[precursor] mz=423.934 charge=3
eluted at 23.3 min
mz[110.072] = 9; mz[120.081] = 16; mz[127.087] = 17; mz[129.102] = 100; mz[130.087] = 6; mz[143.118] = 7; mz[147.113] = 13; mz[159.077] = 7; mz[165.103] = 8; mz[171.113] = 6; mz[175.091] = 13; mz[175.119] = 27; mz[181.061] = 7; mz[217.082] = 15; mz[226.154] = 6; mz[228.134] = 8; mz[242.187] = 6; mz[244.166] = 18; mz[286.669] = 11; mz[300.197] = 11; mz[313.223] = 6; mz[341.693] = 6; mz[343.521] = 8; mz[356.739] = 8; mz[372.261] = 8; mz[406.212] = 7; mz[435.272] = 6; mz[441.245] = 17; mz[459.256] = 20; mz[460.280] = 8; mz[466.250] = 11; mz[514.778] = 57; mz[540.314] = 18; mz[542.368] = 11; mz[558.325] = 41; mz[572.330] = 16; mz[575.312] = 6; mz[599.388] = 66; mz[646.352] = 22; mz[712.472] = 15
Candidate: KSAATVLGGLKPK
Probability correct: 99%
Other candidates: nothing close
Modifications: none; Formula: C57H104N16O16; Intensity explained: 55%; Precursor neutral mass: 1268.780 Da; Order not fixed by the main ion series: K1-T5, G9-L10
Annotation: y1+ (147.113), y2+ (244.166), y3+ (372.261), y5+ (542.368), y6+ (599.388), y6++ (300.197), y7+ (712.472), y7++ (356.739), b5+ (459.256), b6+ (558.325), y1-H2O+ (129.102), y1-NH3+ (130.087), y2-H2O+ (226.154), b5-H2O+ (441.245), b6-H2O+ (540.314), LGG internal (228.134)

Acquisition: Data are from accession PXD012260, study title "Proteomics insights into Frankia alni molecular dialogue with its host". Derived from Frankia alni ACN14a. Conditions of this sample: strain: ACN14a. Digestion: trypsin. These spectra were measured on Q Exactive.